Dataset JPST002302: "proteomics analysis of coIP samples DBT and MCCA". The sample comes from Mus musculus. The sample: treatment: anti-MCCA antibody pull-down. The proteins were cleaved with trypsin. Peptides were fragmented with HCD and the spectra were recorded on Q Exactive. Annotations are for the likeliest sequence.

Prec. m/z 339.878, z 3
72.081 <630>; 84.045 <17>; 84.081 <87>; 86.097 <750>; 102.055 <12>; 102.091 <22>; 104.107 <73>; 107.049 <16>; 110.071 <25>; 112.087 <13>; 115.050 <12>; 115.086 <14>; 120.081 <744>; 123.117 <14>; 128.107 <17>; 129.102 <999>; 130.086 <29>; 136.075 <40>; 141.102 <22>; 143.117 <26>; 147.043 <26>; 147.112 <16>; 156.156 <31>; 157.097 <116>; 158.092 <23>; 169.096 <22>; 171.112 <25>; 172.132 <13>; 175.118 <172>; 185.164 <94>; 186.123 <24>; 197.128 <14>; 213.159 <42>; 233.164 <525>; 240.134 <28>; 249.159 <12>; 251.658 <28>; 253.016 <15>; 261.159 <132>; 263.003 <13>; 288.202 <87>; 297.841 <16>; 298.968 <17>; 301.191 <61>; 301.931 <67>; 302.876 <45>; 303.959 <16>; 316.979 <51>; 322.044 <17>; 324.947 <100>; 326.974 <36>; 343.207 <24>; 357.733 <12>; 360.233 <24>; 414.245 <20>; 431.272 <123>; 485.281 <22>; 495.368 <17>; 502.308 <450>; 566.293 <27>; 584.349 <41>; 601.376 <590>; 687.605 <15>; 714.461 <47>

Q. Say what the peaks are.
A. y(1) +R (175.118); y(2) +K(+57.02) (360.233); y(3) +A (431.272); y(4) +A (502.308); y(4)^2+ (251.658); y(5) +V (601.376); y(5)^2+ (301.191); y(6) +I (714.461); y(6)^2+ (357.733); b(2) +GV (157.097); y(1)-17 (158.092); y(2)-17 (343.207); y(3)-17 (414.245); y(4)-17 (485.281); y(5)-17 (584.349); a(2) (129.102); int(VA-28) (143.117); int(VA) (171.112); int(IV-28) (185.164); int(IV) (213.159); int(FI-28) (233.164); int(FI) (261.159); immonium V (72.081); immonium L/I (86.097); immonium R-17 (112.087); immonium F (120.081)

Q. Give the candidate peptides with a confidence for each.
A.
  GVFIVAAK(+57.02)R (fairly confident)

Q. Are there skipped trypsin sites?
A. No, none.

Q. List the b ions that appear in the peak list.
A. b2.

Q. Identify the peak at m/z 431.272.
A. The ion y(3) gives the peak at m/z 431.272; it corresponds to the last 3 residues (AKR), charge 1+.

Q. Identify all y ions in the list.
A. y1, y2, y3, y4, y5 and y6.